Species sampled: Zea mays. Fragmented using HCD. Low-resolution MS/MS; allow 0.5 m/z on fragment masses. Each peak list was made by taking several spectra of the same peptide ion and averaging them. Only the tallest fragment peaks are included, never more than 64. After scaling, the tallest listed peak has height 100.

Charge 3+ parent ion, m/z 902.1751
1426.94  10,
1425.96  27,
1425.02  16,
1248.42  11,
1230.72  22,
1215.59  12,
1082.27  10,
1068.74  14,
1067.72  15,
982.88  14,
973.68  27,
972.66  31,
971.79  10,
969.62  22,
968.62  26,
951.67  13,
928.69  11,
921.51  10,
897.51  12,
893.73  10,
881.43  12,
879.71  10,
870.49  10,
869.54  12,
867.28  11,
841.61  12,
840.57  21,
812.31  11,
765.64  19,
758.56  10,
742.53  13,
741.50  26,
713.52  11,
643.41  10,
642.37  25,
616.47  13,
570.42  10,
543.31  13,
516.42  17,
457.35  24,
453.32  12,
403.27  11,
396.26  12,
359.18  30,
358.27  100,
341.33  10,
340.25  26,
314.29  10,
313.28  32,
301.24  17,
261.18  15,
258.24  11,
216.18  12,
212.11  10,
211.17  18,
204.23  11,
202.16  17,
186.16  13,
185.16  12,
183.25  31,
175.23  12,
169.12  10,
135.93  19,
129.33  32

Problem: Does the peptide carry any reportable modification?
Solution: Yes. What should be reported: oxidation on M5.

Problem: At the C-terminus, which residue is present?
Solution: K = lysine.

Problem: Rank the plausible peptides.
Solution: PLGQM[+15.9949]VVVGAPSKPLELPAYAIVPGGK
ID confidence: 0.99
Competing matches: n/a

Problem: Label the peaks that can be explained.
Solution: [(204.23, "y2"), (261.18, "y3"), (358.27, "y4"), (457.35, "y5"), (570.42, "y6"), (972.66, "y10"), (1425.02, "y14"), (982.88, "y20++"), (211.17, "b2"), (396.26, "b4"), (543.31, "b5"), (642.37, "b6"), (741.50, "b7"), (840.57, "b8"), (897.51, "b9"), (968.62, "b10"), (867.28, "b17++"), (186.16, "y2-H2O"), (340.25, "y4-H2O"), (1067.72, "y11-H2O"), (183.25, "a2"), (359.18, "y4 iso1"), (643.41, "b6 iso1"), (742.53, "b7 iso1"), (841.61, "b8 iso1")]